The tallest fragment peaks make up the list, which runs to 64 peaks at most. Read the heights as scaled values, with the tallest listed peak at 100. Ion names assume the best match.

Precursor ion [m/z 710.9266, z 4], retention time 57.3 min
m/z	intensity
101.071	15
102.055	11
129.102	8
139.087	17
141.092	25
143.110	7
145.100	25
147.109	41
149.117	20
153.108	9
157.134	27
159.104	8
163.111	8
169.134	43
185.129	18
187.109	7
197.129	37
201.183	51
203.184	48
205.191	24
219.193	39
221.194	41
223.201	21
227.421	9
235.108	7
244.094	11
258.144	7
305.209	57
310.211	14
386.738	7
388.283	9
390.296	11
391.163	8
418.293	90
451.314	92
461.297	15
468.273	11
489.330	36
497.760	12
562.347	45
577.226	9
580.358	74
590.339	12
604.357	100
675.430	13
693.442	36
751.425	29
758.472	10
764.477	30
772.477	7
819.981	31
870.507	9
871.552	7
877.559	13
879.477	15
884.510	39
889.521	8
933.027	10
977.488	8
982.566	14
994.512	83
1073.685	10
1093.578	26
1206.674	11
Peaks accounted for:
- y1, 451.314
- y2, 580.358
- y3, 693.442
- y4, 764.477
- y5, 877.559
- y7, 1073.685
- b1, 418.293
- b2, 489.330
- b3, 604.357
- b4, 751.425
- b5, 879.477
- b6, 994.512
- b7, 1093.578
- b8, 1206.674
- b9++, 819.981
- b10++, 884.510
- b11++, 933.027
- b12++, 982.566
- y2-H2O, 562.347
- y3-H2O, 675.430
- b6-NH3, 977.488
- a1, 390.296
- internal-IA-CO, 157.134
- internal-PV-CO, 169.134
- internal-IA, 185.129
- internal-PV, 197.129
- internal-PVI, 310.211
- internal-LK[+304.2054]EP, 772.477
- imm(Q), 101.071
- imm(E), 102.055
- tag ion, 305.209
Assignment: [+304.2054]-IADFQDVLK[+304.2054]EPVIALEK[+304.2054] (secure, 99%)
Monoisotopic mass: 2839.6827 Da
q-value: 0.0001
Protein: TBC1 domain family member 13 (TBC1D13, A0A8C2SKU5)
Location: 9-25
Species: Capra hircus
Measured neutral mass: 2839.677 Da
Order not shown by the fragments: none

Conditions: The sample material stems from Capra hircus. Protease for the digest: trypsin. The mass spectrometer was Q Exactive HF.